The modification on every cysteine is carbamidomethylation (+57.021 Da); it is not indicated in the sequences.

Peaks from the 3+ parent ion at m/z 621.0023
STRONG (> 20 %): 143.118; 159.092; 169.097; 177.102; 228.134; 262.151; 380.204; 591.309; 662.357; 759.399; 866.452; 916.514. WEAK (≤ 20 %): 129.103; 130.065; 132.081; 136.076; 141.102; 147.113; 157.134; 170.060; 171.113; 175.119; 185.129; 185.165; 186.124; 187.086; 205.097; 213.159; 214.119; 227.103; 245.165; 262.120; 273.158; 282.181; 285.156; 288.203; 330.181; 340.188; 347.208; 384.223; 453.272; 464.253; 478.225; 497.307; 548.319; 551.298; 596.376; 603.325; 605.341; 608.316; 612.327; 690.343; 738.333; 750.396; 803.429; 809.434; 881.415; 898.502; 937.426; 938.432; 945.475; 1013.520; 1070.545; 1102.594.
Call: KAYTPELLWPALTDSR - near certain, 99%
Monoisotopic mass: 1859.9781 Da
Bonds covered: 9 of 15
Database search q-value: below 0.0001
Source protein: Uncharacterized protein (MXAN_0144, Q1DFZ6)
Position in protein: 648-663
Protein's organism: Myxococcus xanthus
Assignments: 136.076 immonium Y, 141.102 internal-PA-CO, 157.134 internal-AL-CO, 159.092 immonium W, 169.097 internal-PA, 175.119 y1, 185.129 internal-AL, 227.103 internal-PE, 262.151 y2, 282.181 internal-PAL, 340.188 internal-PEL, 380.204 y7++, 453.272 internal-PELL, 464.253 b4, 478.225 y4, 591.309 y5, 690.343 b6, 759.399 y7, 803.429 b7, 898.502 b8-H2O, 916.514 b8, 945.475 y8, 1102.594 b9
Probable second peptide in the scan: LVGGVAVINVGAATETEMK [z=3] - 147.113 y1, 213.159 b2, 497.307 b6, 596.376 b7, 738.333 y6, 937.426 y9

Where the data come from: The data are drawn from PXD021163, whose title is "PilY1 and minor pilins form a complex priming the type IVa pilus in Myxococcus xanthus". The sample derives from Myxococcus xanthus DK 1622. Sample conditions: strain: DK1622 derivative. The proteins were cleaved with trypsin. Recorded on Q Exactive.